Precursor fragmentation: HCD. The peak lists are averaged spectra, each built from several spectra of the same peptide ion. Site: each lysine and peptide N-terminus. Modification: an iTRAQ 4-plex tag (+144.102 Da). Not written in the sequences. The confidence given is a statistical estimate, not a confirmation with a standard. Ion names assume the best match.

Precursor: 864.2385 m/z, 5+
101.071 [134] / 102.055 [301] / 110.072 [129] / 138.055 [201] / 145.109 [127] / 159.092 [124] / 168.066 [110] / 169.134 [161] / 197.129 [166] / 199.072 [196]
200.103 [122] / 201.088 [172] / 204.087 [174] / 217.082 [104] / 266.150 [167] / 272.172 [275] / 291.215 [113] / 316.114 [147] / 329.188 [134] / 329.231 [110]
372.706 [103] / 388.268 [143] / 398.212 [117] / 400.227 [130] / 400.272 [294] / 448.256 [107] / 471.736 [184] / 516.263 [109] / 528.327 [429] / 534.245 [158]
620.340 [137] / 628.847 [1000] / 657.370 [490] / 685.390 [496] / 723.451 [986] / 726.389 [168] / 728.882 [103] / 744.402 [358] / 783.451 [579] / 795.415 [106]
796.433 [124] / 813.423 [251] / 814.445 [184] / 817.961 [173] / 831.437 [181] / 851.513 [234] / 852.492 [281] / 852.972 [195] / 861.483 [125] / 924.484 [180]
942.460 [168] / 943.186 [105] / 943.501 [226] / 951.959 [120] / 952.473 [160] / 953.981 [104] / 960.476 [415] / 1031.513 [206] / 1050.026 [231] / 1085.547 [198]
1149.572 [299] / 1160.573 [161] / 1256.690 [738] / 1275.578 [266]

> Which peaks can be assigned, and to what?
  101.071 Q immonium
  102.055 E immonium
  110.072 H immonium
  145.109 intact tag
  169.134 int PV-CO
  197.129 int PV
  199.072 int ES-H2O
  200.103 int AQ
  201.088 int EA
  217.082 int ES
  272.172 y2
  316.114 int AED
  329.188 int QLS
  329.231 b2
  400.227 y3
  400.272 b3
  528.327 b4
  534.245 int PNGHQ
  620.340 y11-NH3++
  628.847 y11++
  657.370 b5
  685.390 y12++
  723.451 y6
  726.389 b6-H2O
  744.402 b6
  783.451 y14++
  813.423 b7-H2O
  817.961 y15-H3PO4++
  831.437 b7
  851.513 y7
  861.483 y16-H3PO4++
  942.460 b8-H2O
  951.959 b17++
  952.473 b17++ isotope
  953.981 y17++
  960.476 b8
  1031.513 b9
  1050.026 b19++
  1085.547 b20++
  1149.572 b21++
  1256.690 y11
  1275.578 b11

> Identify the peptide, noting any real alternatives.
LAAQESSEAEDVTVDRGPVAQLSSS(ph)PVLPNGHQPLLQPR
Match confidence: fairly confident
Competing matches: -

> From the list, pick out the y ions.
y2, y3, y6, y7, y11, y12, y14 and y17.

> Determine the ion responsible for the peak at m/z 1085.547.
m/z 1085.547 is due to b20++, that is, the first 20 residues (LAAQESSEAEDVTVDRGPVA), charge 2+.

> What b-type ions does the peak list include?
b2, b3, b4, b5, b6, b7, b8, b9, b11, b17, b19, b20 and b21.

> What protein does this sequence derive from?
WASH complex subunit 2 (Washc2, Q6PGL7), residues 1043 to 1081.